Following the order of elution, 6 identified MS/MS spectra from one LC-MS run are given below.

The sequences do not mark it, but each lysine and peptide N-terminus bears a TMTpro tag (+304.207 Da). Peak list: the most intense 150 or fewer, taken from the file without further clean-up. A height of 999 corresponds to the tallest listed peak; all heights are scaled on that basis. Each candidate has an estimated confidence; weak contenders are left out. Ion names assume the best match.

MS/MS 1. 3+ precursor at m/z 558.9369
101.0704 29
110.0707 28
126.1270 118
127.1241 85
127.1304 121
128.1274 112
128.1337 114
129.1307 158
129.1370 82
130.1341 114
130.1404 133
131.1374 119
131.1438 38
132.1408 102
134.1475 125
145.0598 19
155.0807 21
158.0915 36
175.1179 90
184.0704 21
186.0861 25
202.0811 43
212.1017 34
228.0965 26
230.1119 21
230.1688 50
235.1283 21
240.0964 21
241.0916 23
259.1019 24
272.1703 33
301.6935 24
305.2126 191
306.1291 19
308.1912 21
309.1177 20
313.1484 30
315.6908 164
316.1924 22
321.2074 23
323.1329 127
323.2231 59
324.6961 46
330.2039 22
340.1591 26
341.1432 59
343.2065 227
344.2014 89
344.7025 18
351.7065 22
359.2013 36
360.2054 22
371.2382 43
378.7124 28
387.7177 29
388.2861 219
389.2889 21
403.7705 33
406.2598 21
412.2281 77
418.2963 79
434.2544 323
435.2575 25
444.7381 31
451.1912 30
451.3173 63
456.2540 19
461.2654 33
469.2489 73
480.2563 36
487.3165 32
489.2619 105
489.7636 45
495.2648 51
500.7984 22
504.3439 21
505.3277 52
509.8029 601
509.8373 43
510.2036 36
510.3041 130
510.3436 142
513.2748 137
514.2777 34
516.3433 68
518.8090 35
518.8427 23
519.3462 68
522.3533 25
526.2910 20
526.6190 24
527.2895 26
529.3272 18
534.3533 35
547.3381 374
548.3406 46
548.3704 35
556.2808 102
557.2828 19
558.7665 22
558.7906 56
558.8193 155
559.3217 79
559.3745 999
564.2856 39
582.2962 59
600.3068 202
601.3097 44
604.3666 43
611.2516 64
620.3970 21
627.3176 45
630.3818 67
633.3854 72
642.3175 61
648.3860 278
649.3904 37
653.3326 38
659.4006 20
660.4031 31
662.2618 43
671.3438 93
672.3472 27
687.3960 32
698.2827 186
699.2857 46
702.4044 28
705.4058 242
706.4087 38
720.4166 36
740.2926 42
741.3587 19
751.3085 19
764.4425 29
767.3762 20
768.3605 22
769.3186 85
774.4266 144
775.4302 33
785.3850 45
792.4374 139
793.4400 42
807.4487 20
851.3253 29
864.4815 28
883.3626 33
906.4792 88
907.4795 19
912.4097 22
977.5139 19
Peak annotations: 175.12 (y1 +R), 343.21 (y3 +PA), 510.20 (y4 +S[Phospho]), 611.25 (y5 +T), 306.13 (y5++), 698.28 (y6 +S), 769.32 (y7 +A), 883.36 (y8 +N), 434.25 (b1 +E), 547.34 (b2 +L), 648.39 (b3 +T), 705.41 (b4 +G), 792.44 (b5 +S), 906.48 (b6 +N), 977.51 (b7 +A), 158.09 (y1-NH3), 412.23 (y4-H3PO4), 513.27 (y5-H3PO4), 600.31 (y6-H3PO4), 671.34 (y7-H3PO4), 751.31 (y7-H2O), 785.39 (y8-H3PO4), 529.33 (b2-H2O), 687.40 (b4-H2O), 774.43 (b5-H2O), 406.26 (a1), 519.35 (a2), 764.44 (a5), 145.06 (internal-GS), 184.07 (internal-SN-H2O), 186.09 (internal-NA), 202.08 (internal-SN), 241.09 (internal-GSN-H2O), 259.10 (internal-GSN), 305.21 (cleaved tag), 126.13 (reporter), 127.12 (reporter), 127.13 (reporter), 128.13 (reporter), 128.13 (reporter), 129.13 (reporter), 129.14 (reporter), 130.13 (reporter), 130.14 (reporter), 131.14 (reporter), 131.14 (reporter), 132.14 (reporter), 134.15 (reporter), 435.26 (b1 iso1), 514.28 (y5-H3PO4 iso1), 548.34 (b2 iso1), 601.31 (y6-H3PO4 iso1), 649.39 (b3 iso1), 672.35 (y7-H3PO4 iso1), 699.29 (y6 iso1), 706.41 (b4 iso1), 775.43 (b5-H2O iso1), 793.44 (b5 iso1), 907.48 (b6 iso1)
First choice: ELTGSNASTS[Phospho]PAR
Confidence: confident
Error: -3.4 ppm
Observed mass: 1673.789 Da

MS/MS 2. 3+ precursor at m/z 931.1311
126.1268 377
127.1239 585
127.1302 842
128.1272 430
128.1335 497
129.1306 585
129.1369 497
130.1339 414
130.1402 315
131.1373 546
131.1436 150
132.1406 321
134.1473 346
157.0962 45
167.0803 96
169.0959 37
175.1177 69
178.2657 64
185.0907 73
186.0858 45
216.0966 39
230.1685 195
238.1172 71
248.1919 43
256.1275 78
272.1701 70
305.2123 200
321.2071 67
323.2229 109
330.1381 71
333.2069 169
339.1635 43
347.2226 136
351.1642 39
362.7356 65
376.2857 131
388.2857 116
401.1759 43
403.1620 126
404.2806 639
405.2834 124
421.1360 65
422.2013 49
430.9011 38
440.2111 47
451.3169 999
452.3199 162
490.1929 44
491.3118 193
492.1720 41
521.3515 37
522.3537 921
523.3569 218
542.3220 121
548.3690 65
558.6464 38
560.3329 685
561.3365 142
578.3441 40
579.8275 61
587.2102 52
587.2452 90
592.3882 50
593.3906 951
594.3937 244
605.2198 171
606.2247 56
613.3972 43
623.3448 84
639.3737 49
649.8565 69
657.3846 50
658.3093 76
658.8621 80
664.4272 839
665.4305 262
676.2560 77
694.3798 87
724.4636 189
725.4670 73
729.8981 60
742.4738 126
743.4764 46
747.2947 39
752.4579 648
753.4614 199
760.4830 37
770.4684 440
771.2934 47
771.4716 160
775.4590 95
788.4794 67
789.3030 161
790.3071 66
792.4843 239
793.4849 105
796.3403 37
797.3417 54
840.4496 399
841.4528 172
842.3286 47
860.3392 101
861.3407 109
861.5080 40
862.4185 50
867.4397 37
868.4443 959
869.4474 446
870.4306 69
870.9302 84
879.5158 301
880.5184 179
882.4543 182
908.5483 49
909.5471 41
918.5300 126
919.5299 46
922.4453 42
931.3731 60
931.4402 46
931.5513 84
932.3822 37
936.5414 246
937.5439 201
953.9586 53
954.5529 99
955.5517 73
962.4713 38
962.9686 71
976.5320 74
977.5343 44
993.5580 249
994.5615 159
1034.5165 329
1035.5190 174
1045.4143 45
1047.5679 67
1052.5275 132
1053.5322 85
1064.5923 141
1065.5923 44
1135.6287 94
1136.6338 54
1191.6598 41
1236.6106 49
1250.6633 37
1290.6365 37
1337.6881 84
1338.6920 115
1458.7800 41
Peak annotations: 451.32 (y1 +K), 522.35 (y2 +A), 593.39 (y3 +A), 664.43 (y4 +A), 792.48 (y5 +Q), 879.52 (y6 +S), 993.56 (y7 +N), 1064.59 (y8 +A), 1135.63 (y9 +A), 1250.66 (y10 +D), 1337.69 (y11 +S), 870.43 (y15++), 962.47 (y17++ +PS), 404.28 (b1 +V), 491.31 (b2 +S), 658.31 (b3 +S[Phospho]), 868.44 (b5 +PL), 1052.53 (b7 +PS), 1236.61 (b9 +PS), 775.46 (y5-NH3), 861.51 (y6-H2O), 976.53 (y7-NH3), 1047.57 (y8-NH3), 953.96 (y17-NH3++), 560.33 (b3-H3PO4), 657.38 (b4-H3PO4), 770.47 (b5-H3PO4), 954.55 (b7-H3PO4), 1034.52 (b7-H2O), 376.29 (a1), 840.45 (a5), 157.10 (internal-PS-CO), 167.08 (internal-PS-H2O), 185.09 (internal-PS), 186.09 (internal-AN), 216.10 (internal-SQ), 238.12 (internal-PSA-H2O), 256.13 (internal-PSA), 330.14 (internal-NSQ), 401.18 (internal-ANSQ), 403.16 (internal-PSAM[Oxidation]), 421.14 (internal-AM[Oxidation]SD), 440.21 (internal-PSPSA), 490.19 (internal-PSAM[Oxidation]S), 587.25 (internal-PSPSAM[Oxidation]), 605.22 (internal-PSAM[Oxidation]SD), 305.21 (cleaved tag), 126.13 (reporter), 127.12 (reporter), 127.13 (reporter), 128.13 (reporter), 128.13 (reporter), 129.13 (reporter), 129.14 (reporter), 130.13 (reporter), 130.14 (reporter), 131.14 (reporter), 131.14 (reporter), 132.14 (reporter), 134.15 (reporter), 405.28 (b1 iso1), 452.32 (y1 iso1), 523.36 (y2 iso1), 561.34 (b3-H3PO4 iso1), 594.39 (y3 iso1), 606.22 (internal-PSAM[Oxidation]SD iso1), 665.43 (y4 iso1), 771.47 (b5-H3PO4 iso1), 793.48 (y5 iso1), 841.45 (a5 iso1), 869.45 (b5 iso1), 870.93 (y15++ iso1), 880.52 (y6 iso1), 955.55 (b7-H3PO4 iso1), 962.97 (y17++ iso1), 977.53 (y7-NH3 iso1), 994.56 (y7 iso1), 1035.52 (b7-H2O iso1), 1053.53 (b7 iso1), 1065.59 (y8 iso1), 1136.63 (y9 iso1), 1338.69 (y11 iso1)
First choice: VSS[Phospho]PLPSPSAM[Oxidation]SDAANSQAAAK
Confidence: confident
Error: -1.5 ppm
Observed mass: 2790.371 Da

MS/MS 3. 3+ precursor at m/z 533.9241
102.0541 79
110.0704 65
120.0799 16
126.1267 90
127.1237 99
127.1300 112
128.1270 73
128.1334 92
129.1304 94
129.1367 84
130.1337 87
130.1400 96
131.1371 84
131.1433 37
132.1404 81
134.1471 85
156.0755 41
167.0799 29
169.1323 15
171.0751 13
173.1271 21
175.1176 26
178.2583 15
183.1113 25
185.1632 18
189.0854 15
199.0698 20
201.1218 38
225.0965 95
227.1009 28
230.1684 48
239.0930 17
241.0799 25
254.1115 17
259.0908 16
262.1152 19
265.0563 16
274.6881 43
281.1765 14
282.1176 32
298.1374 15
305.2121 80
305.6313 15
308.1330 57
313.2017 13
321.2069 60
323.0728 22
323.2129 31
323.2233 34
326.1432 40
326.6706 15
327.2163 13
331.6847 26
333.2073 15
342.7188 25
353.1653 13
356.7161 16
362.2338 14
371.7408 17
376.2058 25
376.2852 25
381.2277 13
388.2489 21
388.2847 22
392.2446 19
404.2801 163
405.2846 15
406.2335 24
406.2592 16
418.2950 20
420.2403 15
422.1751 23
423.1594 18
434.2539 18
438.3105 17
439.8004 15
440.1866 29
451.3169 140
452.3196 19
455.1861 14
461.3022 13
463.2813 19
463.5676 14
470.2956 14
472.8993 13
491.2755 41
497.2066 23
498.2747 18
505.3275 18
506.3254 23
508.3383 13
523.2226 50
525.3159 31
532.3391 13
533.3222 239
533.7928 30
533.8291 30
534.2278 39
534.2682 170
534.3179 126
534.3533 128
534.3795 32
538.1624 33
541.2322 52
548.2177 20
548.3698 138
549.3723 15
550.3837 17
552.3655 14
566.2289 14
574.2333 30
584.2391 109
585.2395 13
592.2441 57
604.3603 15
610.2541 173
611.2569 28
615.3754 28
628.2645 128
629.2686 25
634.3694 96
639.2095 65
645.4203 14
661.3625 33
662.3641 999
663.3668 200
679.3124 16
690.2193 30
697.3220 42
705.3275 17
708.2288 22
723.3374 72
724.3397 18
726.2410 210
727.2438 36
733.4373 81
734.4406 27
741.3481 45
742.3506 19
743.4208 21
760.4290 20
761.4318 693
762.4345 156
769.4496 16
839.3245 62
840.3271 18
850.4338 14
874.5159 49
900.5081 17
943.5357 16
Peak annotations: 156.08 (y1 +H), 323.07 (y2 +S[Phospho]), 538.16 (y4 +NT), 639.21 (y5 +T), 726.24 (y6 +S), 839.32 (y7 +L), 404.28 (b1 +V), 662.36 (b3 +EE), 761.43 (b4 +V), 874.52 (b5 +L), 225.10 (y2-H3PO4), 326.14 (y3-H3PO4), 440.19 (y4-H3PO4), 541.23 (y5-H3PO4), 628.26 (y6-H3PO4), 708.23 (y6-H2O), 741.35 (y7-H3PO4), 743.42 (b4-H2O), 943.54 (b6-H2O), 376.29 (a1), 505.33 (a2), 634.37 (a3), 733.44 (a4), 171.08 (internal-ST-H2O), 173.13 (internal-LS-CO), 183.11 (internal-LS-H2O), 189.09 (internal-ST), 201.12 (internal-LS), 241.08 (internal-EE-H2O), 259.09 (internal-EE), 102.05 (immonium E), 110.07 (immonium H), 305.21 (cleaved tag), 126.13 (reporter), 127.12 (reporter), 127.13 (reporter), 128.13 (reporter), 128.13 (reporter), 129.13 (reporter), 129.14 (reporter), 130.13 (reporter), 130.14 (reporter), 131.14 (reporter), 131.14 (reporter), 132.14 (reporter), 134.15 (reporter), 405.28 (b1 iso1), 629.27 (y6-H3PO4 iso1), 663.37 (b3 iso1), 727.24 (y6 iso1), 734.44 (a4 iso1), 742.35 (y7-H3PO4 iso1), 762.43 (b4 iso1), 840.33 (y7 iso1)
First choice: VEEVLSTNTS[Phospho]H
Confidence: confident
Error: -0.6 ppm
Observed mass: 1598.750 Da

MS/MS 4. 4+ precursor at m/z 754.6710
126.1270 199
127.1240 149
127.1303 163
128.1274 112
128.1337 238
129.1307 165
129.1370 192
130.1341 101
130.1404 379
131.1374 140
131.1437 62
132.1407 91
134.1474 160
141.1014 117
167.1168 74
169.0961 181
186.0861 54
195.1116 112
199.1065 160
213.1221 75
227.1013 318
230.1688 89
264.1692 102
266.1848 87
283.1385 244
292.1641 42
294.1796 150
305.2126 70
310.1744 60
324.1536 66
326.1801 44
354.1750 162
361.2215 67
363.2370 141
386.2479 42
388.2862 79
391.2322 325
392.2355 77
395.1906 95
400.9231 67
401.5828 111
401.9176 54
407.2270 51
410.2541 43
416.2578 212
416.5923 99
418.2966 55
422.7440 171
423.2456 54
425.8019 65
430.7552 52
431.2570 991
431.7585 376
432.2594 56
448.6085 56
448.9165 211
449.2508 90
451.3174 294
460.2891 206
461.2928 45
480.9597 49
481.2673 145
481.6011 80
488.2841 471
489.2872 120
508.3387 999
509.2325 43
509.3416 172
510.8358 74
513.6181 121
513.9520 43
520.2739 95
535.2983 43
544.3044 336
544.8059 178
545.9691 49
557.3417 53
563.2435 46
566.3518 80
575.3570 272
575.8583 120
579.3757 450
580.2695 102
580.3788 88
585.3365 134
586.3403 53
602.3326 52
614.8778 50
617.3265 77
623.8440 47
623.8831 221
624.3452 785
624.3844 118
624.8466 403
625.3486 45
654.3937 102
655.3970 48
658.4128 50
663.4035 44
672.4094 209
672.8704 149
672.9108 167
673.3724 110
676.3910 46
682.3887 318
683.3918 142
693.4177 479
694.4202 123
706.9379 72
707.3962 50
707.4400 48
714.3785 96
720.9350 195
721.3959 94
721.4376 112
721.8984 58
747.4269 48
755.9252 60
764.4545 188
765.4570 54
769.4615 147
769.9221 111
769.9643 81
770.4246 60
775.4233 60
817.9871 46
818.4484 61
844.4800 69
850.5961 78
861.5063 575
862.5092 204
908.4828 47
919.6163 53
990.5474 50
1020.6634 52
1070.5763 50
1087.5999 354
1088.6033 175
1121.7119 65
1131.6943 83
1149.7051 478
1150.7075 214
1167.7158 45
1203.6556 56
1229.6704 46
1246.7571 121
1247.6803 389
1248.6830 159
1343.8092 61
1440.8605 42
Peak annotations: 451.32 (y1 +K), 508.34 (y2 +G), 579.38 (y3 +A), 693.42 (y4 +N), 764.45 (y5 +A), 861.51 (y6 +P), 431.26 (y6++), 990.55 (y7 +E), 1087.60 (y8 +P), 544.30 (y8++), 418.30 (b1 +L), 850.60 (b2 +K), 425.80 (b2++), 1247.68 (b5 +S[Phospho]TE), 624.35 (b5++), 672.87 (b6++ +P), 721.40 (b7++ +P), 769.92 (b8++ +P), 818.45 (b9++ +P), 676.39 (y4-NH3), 747.43 (y5-NH3), 844.48 (y6-NH3), 422.74 (y6-NH3++), 1070.58 (y8-NH3), 535.30 (y8-H2O++), 919.62 (b3-H3PO4), 1020.66 (b4-H3PO4), 510.84 (b4-H3PO4++), 1149.71 (b5-H3PO4), 1229.67 (b5-H2O), 575.36 (b5-H3PO4++), 1246.76 (b6-H3PO4), 623.88 (b6-H3PO4++), 1343.81 (b7-H3PO4), 672.41 (b7-H3PO4++), 1440.86 (b8-H3PO4), 720.94 (b8-H3PO4++), 769.46 (b9-H3PO4++), 817.99 (b10-H3PO4++), 141.10 (internal-PA-CO), 167.12 (internal-PP-CO), 169.10 (internal-PA), 186.09 (internal-AN), 195.11 (internal-PP), 199.11 (internal-EP-CO), 227.10 (internal-EP), 283.14 (internal-PAN), 292.16 (internal-PPP), 294.18 (internal-PPV), 324.15 (internal-EPP), 354.18 (internal-PANA), 391.23 (internal-PPPV), 395.19 (internal-PEPA), 488.28 (internal-PPPPV), 509.23 (internal-PEPAN), 520.27 (internal-PPVPE), 580.27 (internal-PEPANA), 585.34 (internal-PPPPPV), 617.33 (internal-PPPVPE), 305.21 (cleaved tag), 126.13 (reporter), 127.12 (reporter), 127.13 (reporter), 128.13 (reporter), 128.13 (reporter), 129.13 (reporter), 129.14 (reporter), 130.13 (reporter), 130.14 (reporter), 131.14 (reporter), 131.14 (reporter), 132.14 (reporter), 134.15 (reporter), 392.24 (internal-PPPV iso1), 423.25 (y6-NH3++ iso1), 431.76 (y6++ iso1), 432.26 (y6++ iso2), 489.29 (internal-PPPPV iso1), 509.34 (y2 iso1), 544.81 (y8++ iso1), 575.86 (b5-H3PO4++ iso1), 580.38 (y3 iso1), 586.34 (internal-PPPPPV iso1), 624.38 (b6-H3PO4++ iso1), 624.85 (b5++ iso1), 625.35 (b5++ iso2), 672.91 (b7-H3PO4++ iso1), 673.37 (b6++ iso1), 694.42 (y4 iso1), 721.44 (b8-H3PO4++ iso1), 721.90 (b7++ iso1), 765.46 (y5 iso1), 769.96 (b9-H3PO4++ iso1), 770.42 (b8++ iso1), 862.51 (y6 iso1), 1088.60 (y8 iso1), 1150.71 (b5-H3PO4 iso1), 1248.68 (b5 iso1)
First choice: LKS[Phospho]TEPPPPPPVPEPANAGK
Confidence: fairly confident
Other possibilities: LKST[Phospho]EPPPPPPVPEPANAGK - doubtful
Error: -3.8 ppm
Observed mass: 3014.655 Da

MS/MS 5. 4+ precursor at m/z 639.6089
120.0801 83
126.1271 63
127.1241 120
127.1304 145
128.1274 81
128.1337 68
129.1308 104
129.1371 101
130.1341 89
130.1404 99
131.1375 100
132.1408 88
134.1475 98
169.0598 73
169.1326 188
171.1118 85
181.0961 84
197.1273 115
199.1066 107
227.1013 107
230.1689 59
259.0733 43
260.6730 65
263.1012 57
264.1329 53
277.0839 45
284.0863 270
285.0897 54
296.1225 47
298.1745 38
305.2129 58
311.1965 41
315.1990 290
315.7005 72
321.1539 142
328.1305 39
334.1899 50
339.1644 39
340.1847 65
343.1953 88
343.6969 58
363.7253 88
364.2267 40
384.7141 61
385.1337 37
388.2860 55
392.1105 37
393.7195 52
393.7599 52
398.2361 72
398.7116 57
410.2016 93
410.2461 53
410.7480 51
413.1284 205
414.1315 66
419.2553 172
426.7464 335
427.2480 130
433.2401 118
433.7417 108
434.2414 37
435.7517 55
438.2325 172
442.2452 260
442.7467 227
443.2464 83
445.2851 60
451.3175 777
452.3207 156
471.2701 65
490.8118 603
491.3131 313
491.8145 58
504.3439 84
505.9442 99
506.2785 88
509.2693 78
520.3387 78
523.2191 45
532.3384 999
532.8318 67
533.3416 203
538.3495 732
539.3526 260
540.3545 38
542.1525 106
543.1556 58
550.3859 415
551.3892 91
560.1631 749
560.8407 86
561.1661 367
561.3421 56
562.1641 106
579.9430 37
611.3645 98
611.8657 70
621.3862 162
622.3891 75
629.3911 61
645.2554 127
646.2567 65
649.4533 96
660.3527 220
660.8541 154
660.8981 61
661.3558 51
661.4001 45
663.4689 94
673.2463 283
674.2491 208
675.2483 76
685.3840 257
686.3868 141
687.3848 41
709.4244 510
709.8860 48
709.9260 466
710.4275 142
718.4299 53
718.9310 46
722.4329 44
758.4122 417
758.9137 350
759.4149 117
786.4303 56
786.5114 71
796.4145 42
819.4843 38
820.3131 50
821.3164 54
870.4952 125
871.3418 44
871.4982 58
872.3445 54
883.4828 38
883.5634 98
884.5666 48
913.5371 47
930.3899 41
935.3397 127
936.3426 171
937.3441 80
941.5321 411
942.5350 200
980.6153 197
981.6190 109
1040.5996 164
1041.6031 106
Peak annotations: 451.32 (y1 +K), 550.39 (y2 +V), 649.45 (y3 +V), 786.51 (y4 +H), 393.76 (y4++), 883.56 (y5 +P), 980.62 (y6 +P), 490.81 (y6++), 660.35 (y9++ +TGT[Phospho]), 709.89 (y10++ +V), 758.41 (y11++ +P), 505.94 (y11+++), 419.26 (b1 +N), 532.34 (b2 +L), 629.39 (b3 +P), 870.50 (b6 +PSG), 941.53 (b7 +A), 1040.60 (b8 +V), 560.84 (y8-H3PO4++), 611.36 (y9-H3PO4++), 660.90 (y10-H3PO4++), 504.34 (a2), 913.54 (a7), 169.13 (internal-VP-CO), 171.11 (internal-AV), 197.13 (internal-VP), 298.17 (internal-PVT), 339.16 (internal-PPSG), 410.20 (internal-PPSGA), 509.27 (internal-PPSGAV), 305.21 (cleaved tag), 126.13 (reporter), 127.12 (reporter), 127.13 (reporter), 128.13 (reporter), 128.13 (reporter), 129.13 (reporter), 129.14 (reporter), 130.13 (reporter), 130.14 (reporter), 131.14 (reporter), 132.14 (reporter), 134.15 (reporter), 452.32 (y1 iso1), 491.31 (y6++ iso1), 491.81 (y6++ iso2), 506.28 (y11+++ iso1), 533.34 (b2 iso1), 551.39 (y2 iso1), 561.34 (y8-H3PO4++ iso1), 611.87 (y9-H3PO4++ iso1), 660.85 (y9++ iso1), 661.36 (y9++ iso2), 661.40 (y10-H3PO4++ iso1), 758.91 (y11++ iso1), 759.41 (y11++ iso2), 871.50 (b6 iso1), 884.57 (y5 iso1), 942.54 (b7 iso1), 981.62 (y6 iso1), 1041.60 (b8 iso1)
First choice: NLPPSGAVPVTGT[Phospho]PPHVVK
Confidence: fairly confident
Error: -4.1 ppm
Observed mass: 2554.406 Da

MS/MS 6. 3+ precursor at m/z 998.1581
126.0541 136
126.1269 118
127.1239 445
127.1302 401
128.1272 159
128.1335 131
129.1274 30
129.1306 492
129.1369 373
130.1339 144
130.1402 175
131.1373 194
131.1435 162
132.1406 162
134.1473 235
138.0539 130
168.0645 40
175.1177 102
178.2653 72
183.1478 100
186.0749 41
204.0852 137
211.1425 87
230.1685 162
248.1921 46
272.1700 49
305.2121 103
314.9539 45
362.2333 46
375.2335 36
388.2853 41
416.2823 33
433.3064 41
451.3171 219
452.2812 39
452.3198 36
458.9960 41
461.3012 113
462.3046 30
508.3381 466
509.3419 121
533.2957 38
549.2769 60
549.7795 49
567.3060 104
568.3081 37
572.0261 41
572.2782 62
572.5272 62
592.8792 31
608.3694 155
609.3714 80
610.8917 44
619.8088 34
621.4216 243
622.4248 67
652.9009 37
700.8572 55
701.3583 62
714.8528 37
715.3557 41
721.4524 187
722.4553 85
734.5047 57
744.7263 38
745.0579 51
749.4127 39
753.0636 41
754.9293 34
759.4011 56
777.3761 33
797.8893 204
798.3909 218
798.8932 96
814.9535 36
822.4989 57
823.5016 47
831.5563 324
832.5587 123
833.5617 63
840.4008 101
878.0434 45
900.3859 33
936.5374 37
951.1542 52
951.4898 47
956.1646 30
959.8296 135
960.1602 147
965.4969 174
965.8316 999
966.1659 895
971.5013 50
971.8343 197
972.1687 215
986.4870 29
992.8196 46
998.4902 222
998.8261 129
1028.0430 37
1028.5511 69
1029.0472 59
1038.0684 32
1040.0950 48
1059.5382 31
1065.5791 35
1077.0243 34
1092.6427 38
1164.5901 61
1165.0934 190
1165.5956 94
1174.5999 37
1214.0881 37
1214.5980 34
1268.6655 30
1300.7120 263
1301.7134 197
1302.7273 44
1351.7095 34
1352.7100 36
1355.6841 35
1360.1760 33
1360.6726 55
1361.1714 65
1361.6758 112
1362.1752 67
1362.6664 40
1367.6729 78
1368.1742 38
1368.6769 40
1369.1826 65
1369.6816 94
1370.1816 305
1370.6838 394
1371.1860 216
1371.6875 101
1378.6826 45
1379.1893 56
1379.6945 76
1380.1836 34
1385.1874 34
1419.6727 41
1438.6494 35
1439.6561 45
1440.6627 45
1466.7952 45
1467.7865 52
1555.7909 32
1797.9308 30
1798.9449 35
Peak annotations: 175.12 (y1 +R), 375.23 (y3 +TV), 749.41 (y7), 1300.71 (y12), 1077.02 (y19++), 452.28 (b1 +F), 567.31 (b2 +D), 840.40 (b5 +GSE), 549.28 (b7++ +TR), 714.85 (b10++ +PFS), 1466.80 (y14-H3PO4), 1797.93 (y17-H3PO4), 1028.04 (y19-H3PO4++), 1164.59 (y22-H3PO4++), 797.89 (b12-H3PO4++), 965.50 (parent-H3PO4+++), 305.21 (cleaved tag), 126.13 (reporter), 127.12 (reporter), 127.13 (reporter), 128.13 (reporter), 128.13 (reporter), 129.13 (reporter), 129.13 (reporter), 129.14 (reporter), 130.13 (reporter), 130.14 (reporter), 131.14 (reporter), 131.14 (reporter), 132.14 (reporter), 134.15 (reporter), 549.78 (b7++ iso1), 568.31 (b2 iso1), 715.36 (b10++ iso1), 798.39 (b12-H3PO4++ iso1), 798.89 (b12-H3PO4++ iso2), 1028.55 (y19-H3PO4++ iso1), 1029.05 (y19-H3PO4++ iso2), 1301.71 (y12 iso1), 1302.73 (y12 iso2), 1467.79 (y14-H3PO4 iso1), 1798.94 (y17-H3PO4 iso1)
First choice: FDGSETRPFSPS[Phospho]PLNNISSTVTVR
Confidence: fairly confident
Error: -4.6 ppm
Observed mass: 2991.452 Da

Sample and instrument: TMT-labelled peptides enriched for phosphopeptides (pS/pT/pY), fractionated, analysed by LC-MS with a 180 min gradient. Sample details: fraction: 5. Enzyme used for proteolysis: trypsin. Fragmented by HCD.